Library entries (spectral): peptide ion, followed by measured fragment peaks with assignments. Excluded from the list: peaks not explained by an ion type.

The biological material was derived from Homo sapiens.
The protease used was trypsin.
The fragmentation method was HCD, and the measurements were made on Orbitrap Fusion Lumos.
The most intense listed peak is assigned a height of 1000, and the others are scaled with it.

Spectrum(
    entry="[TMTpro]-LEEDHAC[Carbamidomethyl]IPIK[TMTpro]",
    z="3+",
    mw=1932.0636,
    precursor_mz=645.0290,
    peak_list={110.072: (201, "immonium H"), 331.233: (51, "y3++"), 418.299: (31, "b1"), 451.321: (307, "y1"), 455.734: (42, "b5-H2O++"), 464.739: (594, "b5++"), 491.253: (30, "b6-H2O++"), 500.258: (410, "b6++"), 547.342: (47, "b2"), 564.405: (103, "y2"), 580.273: (450, "b7++"), 636.816: (40, "b8++"), 661.458: (1000, "y3"), 676.385: (66, "b3"), 774.542: (82, "y4"), 791.412: (486, "b4"), 928.471: (67, "b5"), 934.572: (61, "y5"), 999.508: (39, "b6"), 1005.610: (35, "y6"), 1159.538: (47, "b7"), 1272.623: (28, "b8")}
)
Probability: 0.99

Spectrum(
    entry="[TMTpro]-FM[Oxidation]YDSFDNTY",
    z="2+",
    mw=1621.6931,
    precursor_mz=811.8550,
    peak_list={120.081: (649, "immonium F"), 136.076: (484, "immonium Y"), 182.081: (269, "y1"), 216.098: (304, "int(NT)"), 265.118: (279, "y2-H2O"), 279.097: (182, "int(YD)"), 283.129: (317, "y2"), 305.214: (205, "intact tag"), 331.125: (175, "int(DNT)"), 380.145: (226, "y3-NH3"), 424.288: (285, "a1"), 452.283: (622, "b1"), 535.321: (296, "b2-CH4SO"), 599.319: (1000, "b2"), 762.383: (313, "b3"), 877.409: (646, "b4"), 900.443: (408, "b5-CH4SO"), 946.431: (304, "b5-H2O"), 964.441: (657, "b5"), 1162.538: (521, "b7-CH4SO"), 1226.537: (287, "b7")}
)
Probability: 0.99

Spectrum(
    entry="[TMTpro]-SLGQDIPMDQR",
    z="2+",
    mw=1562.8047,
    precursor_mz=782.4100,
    peak_list={175.119: (114, "y1"), 286.151: (73, "y2-NH3"), 303.177: (1000, "y2"), 305.215: (51, "intact tag"), 392.247: (117, "b1"), 505.331: (56, "b2"), 562.352: (30, "b3"), 629.271: (52, "y5-NH3"), 646.298: (129, "y5"), 690.411: (34, "b4"), 759.381: (283, "y6"), 805.438: (352, "b5"), 918.521: (149, "b6"), 919.524: (161, "b6 isotope"), 1261.633: (56, "b9")}
)
Probability: 0.99

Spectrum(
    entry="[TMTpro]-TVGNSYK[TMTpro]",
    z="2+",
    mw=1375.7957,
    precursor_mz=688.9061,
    peak_list={305.214: (528, "intact tag"), 406.262: (1000, "b1"), 451.320: (903, "y1"), 477.336: (187, "a2"), 505.331: (568, "b2"), 562.353: (231, "b3"), 614.384: (469, "y2"), 676.396: (523, "b4"), 679.899: (155, "precursor-H2O++"), 680.393: (392, "precursor-NH3++"), 701.416: (529, "y3"), 763.427: (524, "b5"), 815.458: (230, "y4"), 872.480: (997, "y5"), 898.496: (179, "a6"), 926.490: (511, "b6"), 971.548: (680, "y6")}
)
Probability: 0.99

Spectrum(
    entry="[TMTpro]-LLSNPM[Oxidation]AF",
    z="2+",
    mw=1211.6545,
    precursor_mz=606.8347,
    peak_list={120.081: (80, "immonium F"), 166.086: (68, "y1"), 237.123: (42, "y2"), 245.095: (260, "int(PM[Oxidation])"), 305.214: (47, "intact tag"), 316.132: (100, "int(PM[Oxidation]A)"), 384.159: (24, "y3"), 390.304: (33, "a1"), 417.213: (52, "y4-CH4SO"), 418.299: (197, "b1"), 481.211: (84, "y4"), 531.383: (174, "b2"), 574.835: (63, "precursor-CH4SO++"), 600.404: (86, "b3-H2O"), 618.415: (151, "b3"), 704.463: (80, "a4"), 714.447: (111, "b4-H2O"), 732.458: (1000, "b4")}
)
Probability: 0.99

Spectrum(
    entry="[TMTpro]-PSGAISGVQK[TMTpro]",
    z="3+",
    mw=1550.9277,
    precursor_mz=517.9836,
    peak_list={226.163: (29, "y1++"), 244.129: (27, "int(SGV)"), 281.679: (158, "y2-NH3++"), 290.193: (44, "y2++"), 305.214: (108, "intact tag"), 451.320: (529, "y1"), 489.299: (33, "b2"), 546.321: (258, "b3"), 561.368: (72, "y2-H2O"), 562.352: (244, "y2-NH3"), 579.379: (500, "y2"), 589.363: (150, "a4"), 617.358: (1000, "b4"), 678.448: (58, "y3"), 702.447: (60, "a5"), 730.443: (195, "b5"), 735.469: (78, "y4"), 817.474: (106, "b6"), 822.501: (92, "y5"), 856.485: (96, "b7-H2O"), 874.496: (341, "b7"), 973.567: (32, "b8")}
)
Probability: 0.99